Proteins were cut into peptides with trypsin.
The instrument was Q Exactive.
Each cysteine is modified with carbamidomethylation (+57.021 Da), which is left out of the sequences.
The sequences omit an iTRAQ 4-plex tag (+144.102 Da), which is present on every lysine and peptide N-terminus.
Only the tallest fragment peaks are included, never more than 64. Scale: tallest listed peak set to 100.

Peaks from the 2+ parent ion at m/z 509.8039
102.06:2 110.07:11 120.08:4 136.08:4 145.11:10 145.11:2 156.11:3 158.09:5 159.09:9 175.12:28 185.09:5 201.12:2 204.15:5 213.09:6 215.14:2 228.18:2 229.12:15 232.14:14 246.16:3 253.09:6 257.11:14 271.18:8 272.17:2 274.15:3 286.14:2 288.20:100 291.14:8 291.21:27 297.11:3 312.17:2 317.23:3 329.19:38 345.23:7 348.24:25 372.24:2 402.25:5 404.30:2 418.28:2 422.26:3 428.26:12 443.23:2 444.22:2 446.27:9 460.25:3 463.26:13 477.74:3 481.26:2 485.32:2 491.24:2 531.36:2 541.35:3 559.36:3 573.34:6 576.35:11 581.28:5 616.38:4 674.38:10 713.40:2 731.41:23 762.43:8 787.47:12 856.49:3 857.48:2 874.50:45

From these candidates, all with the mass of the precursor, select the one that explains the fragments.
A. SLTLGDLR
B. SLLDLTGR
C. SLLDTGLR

It is A, SLTLGDLR. Compare the matched b and y ions: 12 for A, 7 for B and 9 for C.

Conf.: very strong
Assignments: 288.20 [y(2)] | 175.12 [y(1)] | 731.41 [b(6)] | 229.12 [int. DL] | 232.14 [b(1)] | 428.26 [b(3)-H2O] | 787.47 [y(7)] | 674.38 [y(6)] | 145.11 [cleaved tag] | 446.27 [b(3)] | 271.18 [y(2)-NH3] | 345.23 [b(2)] | 573.34 [y(5)] | 204.15 [a(1)] | 158.09 [y(1)-NH3] | 616.38 [b(5)] | 317.23 [a(2)] | 541.35 [b(4)-H2O] | 559.36 [b(4)] | 460.25 [y(4)] | 713.40 [b(6)-H2O] | 286.14 [int. LGD] | 443.23 [y(4)-NH3] | 201.12 [int. DL-CO] | 531.36 [a(4)] | 418.28 [a(3)] | 215.14 [int. LT]